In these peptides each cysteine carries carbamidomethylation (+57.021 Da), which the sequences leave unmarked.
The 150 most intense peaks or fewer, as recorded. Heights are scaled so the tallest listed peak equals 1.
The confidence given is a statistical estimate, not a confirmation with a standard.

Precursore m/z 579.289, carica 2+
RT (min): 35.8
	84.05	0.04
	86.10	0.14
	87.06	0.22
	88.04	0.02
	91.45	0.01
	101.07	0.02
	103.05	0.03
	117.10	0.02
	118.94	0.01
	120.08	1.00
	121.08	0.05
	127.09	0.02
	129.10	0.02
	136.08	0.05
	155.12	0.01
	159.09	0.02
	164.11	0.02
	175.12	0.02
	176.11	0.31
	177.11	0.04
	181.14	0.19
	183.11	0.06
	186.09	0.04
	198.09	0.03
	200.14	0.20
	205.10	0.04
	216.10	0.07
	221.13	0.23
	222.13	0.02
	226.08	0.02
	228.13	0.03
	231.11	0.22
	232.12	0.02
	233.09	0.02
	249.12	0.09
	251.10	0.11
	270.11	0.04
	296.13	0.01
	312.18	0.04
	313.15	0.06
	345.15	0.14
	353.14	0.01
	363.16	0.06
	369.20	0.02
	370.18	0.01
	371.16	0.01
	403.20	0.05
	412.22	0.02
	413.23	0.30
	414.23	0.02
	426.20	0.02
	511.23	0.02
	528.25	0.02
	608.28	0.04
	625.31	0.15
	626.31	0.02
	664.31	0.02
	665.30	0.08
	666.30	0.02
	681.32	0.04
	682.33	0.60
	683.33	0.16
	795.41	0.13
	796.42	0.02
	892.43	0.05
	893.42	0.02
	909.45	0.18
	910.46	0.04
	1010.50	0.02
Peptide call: FTNIGPDTMR[Label:13C(6)]
Probability correct: 99%
Modifications: a heavy SILAC label on R10
Elemental formula: C43[13C]6H78N14O16S
Calculated monoisotopic mass: 1156.5642 Da
Bond coverage: 9 of 9
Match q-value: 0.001
Protein's organism: Homo sapiens
Measured neutral mass: 1156.563 Da
Order not shown by the fragments: none
Ion assignments:
86.10 Imm-L/I
87.06 Imm-N
88.04 Imm-D
120.08 Imm-F
121.08 Imm-F iso1
164.11 y1-NH3
181.14 y1
198.09 TN-H2O internal
200.14 NI-CO internal
205.10 TM-CO internal
216.10 TN internal
221.13 a2
222.13 a2 iso1
228.13 NI internal
231.11 b2-H2O
232.12 b2-H2O iso1
233.09 TM internal
249.12 b2
270.11 GPD internal
312.18 y2
313.15 y5++
345.15 b3-H2O
363.16 b3
371.16 GPDT internal
413.23 y3
414.23 y3 iso1
511.23 y4-NH3
528.25 y4
608.28 y5-NH3
625.31 y5
626.31 y5 iso1
664.31 y6-H2O
665.30 y6-NH3
666.30 y6-NH3 iso1
682.33 y6
683.33 y6 iso1
795.41 y7
796.42 y7 iso1
892.43 y8-NH3
909.45 y8
910.46 y8 iso1
1010.50 y9

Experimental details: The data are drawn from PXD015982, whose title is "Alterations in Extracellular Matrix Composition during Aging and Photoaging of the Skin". The material is from Homo sapiens. The sample: material: skin, inner arm (sun-protected). Protease used: trypsin. Mass spectrometer: LTQ Orbitrap Velos.